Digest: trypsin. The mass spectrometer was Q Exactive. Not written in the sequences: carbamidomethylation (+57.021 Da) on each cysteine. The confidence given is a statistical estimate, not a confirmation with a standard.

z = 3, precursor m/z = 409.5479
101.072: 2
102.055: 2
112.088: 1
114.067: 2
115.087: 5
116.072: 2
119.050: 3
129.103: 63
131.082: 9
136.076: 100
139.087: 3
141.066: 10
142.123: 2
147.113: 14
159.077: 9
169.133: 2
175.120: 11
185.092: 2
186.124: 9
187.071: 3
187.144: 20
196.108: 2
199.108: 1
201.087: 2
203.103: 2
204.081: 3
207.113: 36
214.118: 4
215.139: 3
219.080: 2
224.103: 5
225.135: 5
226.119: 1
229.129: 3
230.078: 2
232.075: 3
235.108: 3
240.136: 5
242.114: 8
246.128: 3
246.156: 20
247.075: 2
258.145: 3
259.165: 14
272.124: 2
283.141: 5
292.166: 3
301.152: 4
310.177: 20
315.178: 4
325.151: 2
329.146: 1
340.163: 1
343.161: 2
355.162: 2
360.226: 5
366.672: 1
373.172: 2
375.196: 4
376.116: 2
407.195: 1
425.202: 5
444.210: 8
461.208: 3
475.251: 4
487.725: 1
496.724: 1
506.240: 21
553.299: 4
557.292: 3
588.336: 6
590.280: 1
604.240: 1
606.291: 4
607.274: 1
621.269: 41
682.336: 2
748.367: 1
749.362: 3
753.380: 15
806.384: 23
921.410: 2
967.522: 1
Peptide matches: {"TGTTIAEKDYK": "almost certain, 99%"}
Calculated mass: 1225.6190 Da; Share of listed intensity explained: 45%; Backbone bonds with an ion: 7 of 10; Precursor neutral mass: 1225.622 Da; Residues whose order the peaks leave open: T1-G2, T3-I5
Peak labels: y1+ (147.113), y2+ (310.177), y3+ (425.202), y4+ (553.299), y5+ (682.336), y6+ (753.380), b2+ (159.077), y1-H2O+ (129.103), y2-H2O+ (292.166), y3-H2O+ (407.195), y8-H2O++ (475.251), b2-H2O+ (141.066), b3-H2O+ (242.114), b4-H2O+ (343.161), a2+ (131.082), int EKD-H2O (355.162), int EKD (373.172), int AEKD (444.210), imm(E) (102.055), imm(Y) (136.076)
Looks chimeric with: AYADGKDMEAR (3+, m/z 409.52): y1+ (175.120), b2+ (235.108), y2+ (246.156), y4+ (506.240), b6+ (606.291), y5+ (621.269), y6+ (749.362), y7+ (806.384), y8+ (921.410)